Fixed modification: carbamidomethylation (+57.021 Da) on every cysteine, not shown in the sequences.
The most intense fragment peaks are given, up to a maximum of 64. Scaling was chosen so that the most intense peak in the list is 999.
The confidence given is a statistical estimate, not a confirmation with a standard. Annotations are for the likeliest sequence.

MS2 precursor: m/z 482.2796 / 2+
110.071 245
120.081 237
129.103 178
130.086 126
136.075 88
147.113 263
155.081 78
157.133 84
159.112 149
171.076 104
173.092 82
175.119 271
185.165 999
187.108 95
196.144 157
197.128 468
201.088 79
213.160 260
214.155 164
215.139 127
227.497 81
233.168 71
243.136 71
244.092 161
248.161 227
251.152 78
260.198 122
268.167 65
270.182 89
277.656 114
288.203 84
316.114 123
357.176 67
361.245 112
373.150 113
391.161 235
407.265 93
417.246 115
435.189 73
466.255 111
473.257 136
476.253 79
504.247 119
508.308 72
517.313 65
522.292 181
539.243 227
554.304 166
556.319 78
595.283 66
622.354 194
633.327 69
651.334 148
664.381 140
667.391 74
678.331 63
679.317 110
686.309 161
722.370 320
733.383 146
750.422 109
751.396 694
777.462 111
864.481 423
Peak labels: immonium F 120.081; y1-18 129.103; y1-17 130.086; y1 147.113; a2 185.165; b2 213.160; y2 248.161; internal LEN 357.176; y3 361.245; internal ENF-18 373.150; internal ENF 391.161; internal NFLT 476.253; internal LENF 504.247; y4 508.308; y5 622.354; y6-18 733.383; y6 751.396; y7 864.481
Assignment: VLENFLTK, confident
Chemical formula: C45H74N10O13 | Share of listed intensity explained: 44% | Bond coverage: 7 of 7 | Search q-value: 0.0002 | Protein's organism: Bos taurus | Observed mass: 962.545 Da | Order taken from the database: none
Probable co-eluting peptide: QLAEDFLK, 2+, precursor 482.26. Ions: y2 260.198; y3 407.265; y4 522.292; y5 651.334; y6 722.370

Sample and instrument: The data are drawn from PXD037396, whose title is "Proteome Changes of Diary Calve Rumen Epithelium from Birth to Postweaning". Taxonomy: Bos taurus. Recorded for this sample: strain: Holstein; material: rumen epithelium. Protein cleavage by trypsin. The instrument was Q Exactive HF, and the fragmentation method was HCD.